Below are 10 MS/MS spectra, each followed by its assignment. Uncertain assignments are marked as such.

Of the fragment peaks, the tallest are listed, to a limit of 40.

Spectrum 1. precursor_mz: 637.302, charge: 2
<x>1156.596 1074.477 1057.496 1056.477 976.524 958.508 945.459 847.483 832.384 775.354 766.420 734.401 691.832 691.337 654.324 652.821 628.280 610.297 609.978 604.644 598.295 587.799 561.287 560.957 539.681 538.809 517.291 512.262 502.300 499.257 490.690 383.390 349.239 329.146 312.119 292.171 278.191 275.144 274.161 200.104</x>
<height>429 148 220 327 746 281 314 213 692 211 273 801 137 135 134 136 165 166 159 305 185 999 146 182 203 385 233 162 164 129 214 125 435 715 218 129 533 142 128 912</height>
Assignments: b2+ (200.104) | y8-H3PO4+ (734.401) | y10-H3PO4+ (976.524) | b3+ (329.146) | y8+ (832.384) | y3+ (349.239) | y9+ (945.459) | b3-NH3+ (312.119) | y9-H3PO4+ (847.483) | y7+ (775.354) | b5+ (499.257)
Call: AQELGSSAT[Phospho]PTK[Label:2H(4)], probability 0.50; AQELGSS[Phospho]ATPTK[Label:2H(4)], probability 0.25; AQELGS[Phospho]SATPTK[Label:2H(4)], probability 0.15

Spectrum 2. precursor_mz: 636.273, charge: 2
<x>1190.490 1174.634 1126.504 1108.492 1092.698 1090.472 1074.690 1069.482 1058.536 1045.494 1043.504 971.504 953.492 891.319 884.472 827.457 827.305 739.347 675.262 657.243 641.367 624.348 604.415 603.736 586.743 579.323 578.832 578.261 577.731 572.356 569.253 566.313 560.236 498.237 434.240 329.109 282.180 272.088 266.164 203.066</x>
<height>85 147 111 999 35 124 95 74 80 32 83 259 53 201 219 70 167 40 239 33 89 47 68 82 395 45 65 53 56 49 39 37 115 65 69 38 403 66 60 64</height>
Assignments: y9-H3PO4+ (971.504) | y8-H3PO4+ (884.472) | y6-H3PO4+ (641.367) | y10-H3PO4+ (1058.536) | y9+ (1069.482) | y7-H3PO4+ (827.457) | b3-H2O+ (272.088) | b2+ (203.066) | y2+ (266.164) | y6+ (739.347) | b4-H2O+ (329.109)
Call: DSSGWS[Phospho]SSK[Label:2H(4)]DK[Label:2H(4)], probability 0.85; DSSGWSS[Phospho]SK[Label:2H(4)]DK[Label:2H(4)], probability 0.10; DSSGWSSS[Phospho]K[Label:2H(4)]DK[Label:2H(4)], probability 0.05
PTMs: phosphorylation on S6, a SILAC label on K9 and a SILAC label on K11
Monoisotopic mass: 1270.5318 Da

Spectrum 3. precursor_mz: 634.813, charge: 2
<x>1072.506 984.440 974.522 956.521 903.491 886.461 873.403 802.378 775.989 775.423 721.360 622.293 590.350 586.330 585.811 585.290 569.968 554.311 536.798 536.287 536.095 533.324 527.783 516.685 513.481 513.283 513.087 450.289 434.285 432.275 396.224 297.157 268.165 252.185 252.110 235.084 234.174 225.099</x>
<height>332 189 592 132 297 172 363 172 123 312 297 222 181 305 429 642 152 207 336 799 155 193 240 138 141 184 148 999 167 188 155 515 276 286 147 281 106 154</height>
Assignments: y4+ (450.289) | y11-H3PO4++ (536.287) | y11++ (585.290) | y10-H3PO4+ (974.522) | int PAQ (297.157) | y8+ (873.403) | y10+ (1072.506) | y8-H3PO4+ (775.423) | b8-H3PO4+ (721.360) | y9-H3PO4+ (903.491) | y2+ (252.185) | b3+ (268.165) | y5-H3PO4+ (533.324) | y9-NH3+ (984.440) | y4-H2O+ (432.275) | y6-H3PO4+ (590.350) | y7+ (802.378) | b4+ (396.224) | y2-H2O+ (234.174)
Call: VPAQANGT[Phospho]PTTK[Label:2H(4)], probability 0.98
PTMs: phosphorylation on T8 and a SILAC label on K12
Monoisotopic mass: 1267.6111 Da

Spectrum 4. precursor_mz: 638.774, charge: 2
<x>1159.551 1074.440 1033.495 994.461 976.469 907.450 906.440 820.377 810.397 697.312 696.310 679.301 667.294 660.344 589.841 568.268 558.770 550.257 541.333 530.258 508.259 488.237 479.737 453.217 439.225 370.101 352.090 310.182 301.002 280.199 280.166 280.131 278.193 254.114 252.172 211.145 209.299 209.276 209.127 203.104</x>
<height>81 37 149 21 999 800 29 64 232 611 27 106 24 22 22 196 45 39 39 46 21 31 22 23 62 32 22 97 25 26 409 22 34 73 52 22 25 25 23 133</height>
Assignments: y8-H3PO4+ (976.469) | y7+ (907.450) | y5+ (697.312) | y6+ (810.397) | y4+ (568.268) | b2+ (203.104) | y5-H2O+ (679.301) | y2+ (310.182) | y3+ (439.225) | y4-H2O+ (550.257) | y8+ (1074.440) | b3+ (370.101) | b3-H2O+ (352.090) | int PL (211.145)
Call: TTS[Phospho]PLEEEER[Label:13C(6)], probability 0.99
PTMs: phosphorylation on S3 and a heavy SILAC label on R10
Monoisotopic mass: 1275.5327 Da

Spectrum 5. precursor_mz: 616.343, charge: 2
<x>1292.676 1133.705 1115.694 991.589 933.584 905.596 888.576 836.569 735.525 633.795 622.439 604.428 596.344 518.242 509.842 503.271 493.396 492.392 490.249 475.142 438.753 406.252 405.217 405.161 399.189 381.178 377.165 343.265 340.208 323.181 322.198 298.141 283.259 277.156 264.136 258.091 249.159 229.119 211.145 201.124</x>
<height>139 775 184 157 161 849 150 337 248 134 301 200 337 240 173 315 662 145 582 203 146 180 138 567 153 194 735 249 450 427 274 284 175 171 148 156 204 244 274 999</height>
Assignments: a2+ (201.124) | y8-H3PO4+ (905.596) | y4+ (493.396) | y7+ (836.569) | y5+ (622.439) | b3-H3PO4+ (298.141) | int PLK[Label:2H(4)] (343.265) | y6+ (735.525) | b2+ (229.119) | y5-H2O+ (604.428) | y2+ (283.259) | y9-H3PO4++ (509.842) | b4-H3PO4+ (399.189)
Call: DIS[Phospho]TLEPLK[Label:2H(4)]K[Label:2H(4)], probability 0.80; DLS[Phospho]TIEPLK[Label:2H(4)]K[Label:2H(4)], probability 0.15

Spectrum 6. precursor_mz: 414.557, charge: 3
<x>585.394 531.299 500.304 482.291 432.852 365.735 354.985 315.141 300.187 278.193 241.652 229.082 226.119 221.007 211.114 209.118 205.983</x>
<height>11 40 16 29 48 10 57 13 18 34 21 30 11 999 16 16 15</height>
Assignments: y5-H3PO4+ (531.299) | y2+ (278.193) | b4-H2O+ (482.291) | b4-H2O++ (241.652) | b2+ (300.187) | b4+ (500.304) | y5++ (315.141)
Call: R[Label:13C(6)]HVTLPSS[Phospho]PR[Label:13C(6)], probability 0.55; R[Label:13C(6)]HVTLPS[Phospho]SPR[Label:13C(6)], probability 0.20

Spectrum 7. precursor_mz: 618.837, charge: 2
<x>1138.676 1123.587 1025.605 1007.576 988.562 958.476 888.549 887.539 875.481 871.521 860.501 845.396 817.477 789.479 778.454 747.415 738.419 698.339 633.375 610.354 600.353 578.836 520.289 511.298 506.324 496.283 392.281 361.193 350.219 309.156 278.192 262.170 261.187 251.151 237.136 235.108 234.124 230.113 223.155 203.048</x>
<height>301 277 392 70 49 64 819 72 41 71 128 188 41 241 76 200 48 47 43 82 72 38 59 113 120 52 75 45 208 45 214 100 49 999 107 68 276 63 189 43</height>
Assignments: b2+ (251.151) | y8-H3PO4+ (888.549) | y9-H3PO4+ (1025.605) | y9+ (1123.587) | y7-H3PO4+ (789.479) | b3+ (350.219) | b7-H3PO4+ (747.415) | a2+ (223.155) | b7+ (845.396) | b8-H3PO4+ (860.501) | y4+ (506.324) | int HV (237.136) | y2-NH3+ (262.170) | y3+ (392.281) | b8+ (958.476) | b5-H3PO4+ (520.289) | b9-H3PO4+ (988.562) | y2-H2O+ (261.187) | b6-H3PO4+ (633.375)
Call: LHVS[Phospho]TINLQK[Label:2H(4)], probability 0.75; LHVST[Phospho]INLQK[Label:2H(4)], probability 0.25

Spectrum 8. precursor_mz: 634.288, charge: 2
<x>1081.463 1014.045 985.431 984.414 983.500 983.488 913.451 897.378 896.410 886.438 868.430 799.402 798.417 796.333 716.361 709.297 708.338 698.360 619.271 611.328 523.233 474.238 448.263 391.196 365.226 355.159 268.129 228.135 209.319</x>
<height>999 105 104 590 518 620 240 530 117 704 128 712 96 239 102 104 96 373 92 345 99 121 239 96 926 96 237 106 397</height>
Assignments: y9+ (1081.463) | y3+ (365.226) | y7-H3PO4+ (799.402) | y8-H3PO4+ (886.438) | y9-H3PO4+ (983.488) | y8+ (984.414) | y7+ (897.378) | y6-H3PO4+ (698.360) | y5-H3PO4+ (611.328) | y6+ (796.333) | y4-H3PO4+ (448.263) | y5+ (709.297) | y5++ (355.159)
Call: VSPSTSYT[Phospho]PSR[Label:13C(6)], probability 0.98
PTMs: phosphorylation on T8 and a heavy SILAC label on R11
Monoisotopic mass: 1266.5589 Da

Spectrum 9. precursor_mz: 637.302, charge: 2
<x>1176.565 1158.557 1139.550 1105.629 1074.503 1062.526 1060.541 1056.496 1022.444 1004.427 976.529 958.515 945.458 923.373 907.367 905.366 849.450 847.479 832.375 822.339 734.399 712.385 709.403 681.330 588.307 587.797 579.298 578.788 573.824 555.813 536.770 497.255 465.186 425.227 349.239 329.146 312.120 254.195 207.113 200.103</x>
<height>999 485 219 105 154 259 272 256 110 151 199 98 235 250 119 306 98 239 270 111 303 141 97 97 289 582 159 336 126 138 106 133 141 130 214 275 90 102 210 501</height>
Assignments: b2+ (200.103) | y8-H3PO4+ (734.399) | b3+ (329.146) | y8+ (832.375) | y10-H2O+ (1056.496) | y9-H3PO4+ (847.479) | y9+ (945.458) | y3+ (349.239) | y10-H3PO4+ (976.529) | y10+ (1074.503) | b3-NH3+ (312.120)
Call: AQELGSSAT[Phospho]PTK[Label:2H(4)], probability 0.35; AQELGS[Phospho]SATPTK[Label:2H(4)], probability 0.25; AQELGSS[Phospho]ATPTK[Label:2H(4)], probability 0.20

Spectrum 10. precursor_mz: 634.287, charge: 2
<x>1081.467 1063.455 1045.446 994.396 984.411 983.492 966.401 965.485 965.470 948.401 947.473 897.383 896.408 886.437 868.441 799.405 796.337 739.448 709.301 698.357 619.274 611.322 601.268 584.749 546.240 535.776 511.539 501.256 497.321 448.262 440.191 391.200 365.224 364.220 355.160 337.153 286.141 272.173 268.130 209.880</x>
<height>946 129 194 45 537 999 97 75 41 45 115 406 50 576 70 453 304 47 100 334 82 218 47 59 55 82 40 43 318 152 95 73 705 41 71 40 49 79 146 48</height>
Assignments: y9-H3PO4+ (983.492) | y9+ (1081.467) | y3+ (365.224) | y8-H3PO4+ (886.437) | y8+ (984.411) | y7-H3PO4+ (799.405) | y7+ (897.383) | y6-H3PO4+ (698.357) | y6+ (796.337) | y5-H3PO4+ (611.322) | y4-H3PO4+ (448.262) | int PST-H2O (268.130) | y9-H2O+ (1063.455) | y5+ (709.301) | y8-H2O+ (966.401) | y7-H2O++ (440.191) | y5++ (355.160) | y10++ (584.749) | y4+ (546.240) | int PST (286.141)
Call: VSPSTSYT[Phospho]PSR[Label:13C(6)], probability 0.98
PTMs: phosphorylation on T8 and a heavy SILAC label on R11
Monoisotopic mass: 1266.5589 Da

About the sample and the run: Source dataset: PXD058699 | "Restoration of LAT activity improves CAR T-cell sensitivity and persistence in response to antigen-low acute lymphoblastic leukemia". The sample is from Homo sapiens. The protease used was trypsin. Instrument: Q Exactive HF-X. Charge deconvolution was applied to those fragments whose charge was readable.